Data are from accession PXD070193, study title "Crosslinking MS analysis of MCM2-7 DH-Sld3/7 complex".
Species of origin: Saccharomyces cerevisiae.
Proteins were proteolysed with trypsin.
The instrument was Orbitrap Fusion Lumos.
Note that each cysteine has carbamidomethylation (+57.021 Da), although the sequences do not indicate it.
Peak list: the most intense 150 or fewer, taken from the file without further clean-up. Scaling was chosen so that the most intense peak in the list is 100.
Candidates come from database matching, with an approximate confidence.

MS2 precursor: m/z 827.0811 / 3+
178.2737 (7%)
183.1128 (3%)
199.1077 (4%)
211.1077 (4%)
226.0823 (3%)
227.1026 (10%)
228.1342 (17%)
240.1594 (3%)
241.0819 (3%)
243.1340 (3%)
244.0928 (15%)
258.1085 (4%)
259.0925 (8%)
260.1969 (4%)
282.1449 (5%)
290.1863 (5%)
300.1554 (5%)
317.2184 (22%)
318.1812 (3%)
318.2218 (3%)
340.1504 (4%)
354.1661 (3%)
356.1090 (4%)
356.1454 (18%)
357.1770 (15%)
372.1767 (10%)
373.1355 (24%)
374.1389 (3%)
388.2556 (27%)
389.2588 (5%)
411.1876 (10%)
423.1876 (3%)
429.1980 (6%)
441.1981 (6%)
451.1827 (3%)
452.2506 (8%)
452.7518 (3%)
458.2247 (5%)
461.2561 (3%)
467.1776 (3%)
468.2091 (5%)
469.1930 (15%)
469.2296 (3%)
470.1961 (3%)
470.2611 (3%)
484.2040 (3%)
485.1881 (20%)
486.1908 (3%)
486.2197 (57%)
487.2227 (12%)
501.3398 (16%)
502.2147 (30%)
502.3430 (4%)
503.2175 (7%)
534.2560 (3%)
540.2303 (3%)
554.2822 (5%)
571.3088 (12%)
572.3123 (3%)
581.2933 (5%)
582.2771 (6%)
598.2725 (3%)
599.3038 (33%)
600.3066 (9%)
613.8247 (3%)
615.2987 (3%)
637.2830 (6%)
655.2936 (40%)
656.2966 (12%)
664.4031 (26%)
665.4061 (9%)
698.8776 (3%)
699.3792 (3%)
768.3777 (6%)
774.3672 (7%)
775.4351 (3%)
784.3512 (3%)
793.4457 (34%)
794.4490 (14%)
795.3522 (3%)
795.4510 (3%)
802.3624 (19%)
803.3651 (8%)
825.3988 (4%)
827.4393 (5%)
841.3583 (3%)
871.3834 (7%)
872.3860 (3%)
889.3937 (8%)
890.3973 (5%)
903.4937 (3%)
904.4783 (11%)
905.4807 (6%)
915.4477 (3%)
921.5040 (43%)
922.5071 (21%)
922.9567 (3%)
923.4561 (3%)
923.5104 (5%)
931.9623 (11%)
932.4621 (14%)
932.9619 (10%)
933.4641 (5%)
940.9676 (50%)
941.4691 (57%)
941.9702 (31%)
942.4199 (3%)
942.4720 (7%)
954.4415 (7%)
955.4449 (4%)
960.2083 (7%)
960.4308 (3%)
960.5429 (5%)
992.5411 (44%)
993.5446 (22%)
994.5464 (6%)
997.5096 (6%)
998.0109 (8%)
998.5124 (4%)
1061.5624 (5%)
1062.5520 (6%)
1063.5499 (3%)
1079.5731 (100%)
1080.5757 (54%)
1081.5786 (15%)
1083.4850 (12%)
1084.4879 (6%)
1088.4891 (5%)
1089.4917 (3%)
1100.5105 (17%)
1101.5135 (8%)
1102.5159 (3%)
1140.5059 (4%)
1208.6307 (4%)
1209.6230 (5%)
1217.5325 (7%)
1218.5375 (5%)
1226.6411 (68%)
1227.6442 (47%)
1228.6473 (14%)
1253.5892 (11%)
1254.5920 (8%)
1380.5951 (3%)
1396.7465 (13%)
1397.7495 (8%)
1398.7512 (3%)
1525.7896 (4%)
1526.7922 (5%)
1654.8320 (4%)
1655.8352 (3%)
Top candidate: INEELPEEEK[Acetyl]FSAQEYLAGLK, 0.90
Chemical formula: C111H171N25O39 | Calculated monoisotopic mass: 2478.2166 Da | Precursor mass error: +2.0 ppm | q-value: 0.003 | Order taken from the database: I1-N2, P6-E7, L20-K21
Assignments:
260.1969  y2
317.2184  y3
388.2556  y4
501.3398  y5
664.4031  y6
793.4457  y7
921.5040  y8
461.2561  y8(2+)
992.5411  y9
1079.5731  y10
1226.6411  y11
613.8247  y11(2+)
1396.7465  y12
698.8776  y12(2+)
1525.7896  y13
1654.8320  y14
940.9676  y16(2+)
997.5096  y17(2+)
228.1342  b2
357.1770  b3
486.2197  b4
599.3038  b5
825.3988  b7
954.4415  b8
1083.4850  b9
1253.5892  b10
775.4351  y7-H2O
903.4937  y8-H2O
904.4783  y8-NH3
452.2506  y8-H2O(2+)
1061.5624  y10-H2O
1062.5520  y10-NH3
1208.6307  y11-H2O
1209.6230  y11-NH3
931.9623  y16-H2O(2+)
932.4621  y16-NH3(2+)
211.1077  b2-NH3
340.1504  b3-NH3
468.2091  b4-H2O
469.1930  b4-NH3
581.2933  b5-H2O
582.2771  b5-NH3
458.2247  a4
571.3088  a5
199.1077  internal PE-CO
226.0823  internal NE-H2O
227.1026  internal PE
241.0819  internal EE-H2O
243.1340  internal EL
244.0928  internal NE
258.1085  internal QE
259.0925  internal EE
282.1449  internal EK[Acetyl]-H2O
290.1863  internal K[Acetyl]F-CO
300.1554  internal EK[Acetyl]
318.1812  internal K[Acetyl]F
354.1661  internal EEL-H2O
356.1454  internal PEE
372.1767  internal EEL
373.1355  internal NEE
411.1876  internal EEK[Acetyl]-H2O
429.1980  internal EEK[Acetyl]
469.2296  internal EELP
485.1881  internal PEEE
534.2560  internal EK[Acetyl]FS
655.2936  internal PEEEK[Acetyl]
802.3624  internal PEEEK[Acetyl]F
318.2218  y3 iso1
374.1389  internal NEE iso1
389.2588  y4 iso1
452.7518  y8-H2O(2+) iso1
470.1961  b4-NH3 iso1
486.1908  internal PEEE iso1
487.2227  b4 iso1
502.3430  y5 iso1
572.3123  a5 iso1
600.3066  b5 iso1
656.2966  internal PEEEK[Acetyl] iso1
665.4061  y6 iso1
699.3792  y12(2+) iso1
794.4490  y7 iso1
795.4510  y7 iso2
803.3651  internal PEEEK[Acetyl]F iso1
905.4807  y8-NH3 iso1
922.5071  y8 iso1
923.5104  y8 iso2
932.9619  y16-NH3(2+) iso1
933.4641  y16-NH3(2+) iso2
941.4691  y16(2+) iso1
941.9702  y16(2+) iso2
942.4720  y16(2+) iso3
955.4449  b8 iso1
993.5446  y9 iso1
994.5464  y9 iso2
998.0109  y17(2+) iso1
998.5124  y17(2+) iso2
1063.5499  y10-NH3 iso1
1080.5757  y10 iso1
1081.5786  y10 iso2
1084.4879  b9 iso1
1227.6442  y11 iso1
1228.6473  y11 iso2
1254.5920  b10 iso1
1397.7495  y12 iso1
1398.7512  y12 iso2
1526.7922  y13 iso1
1655.8352  y14 iso1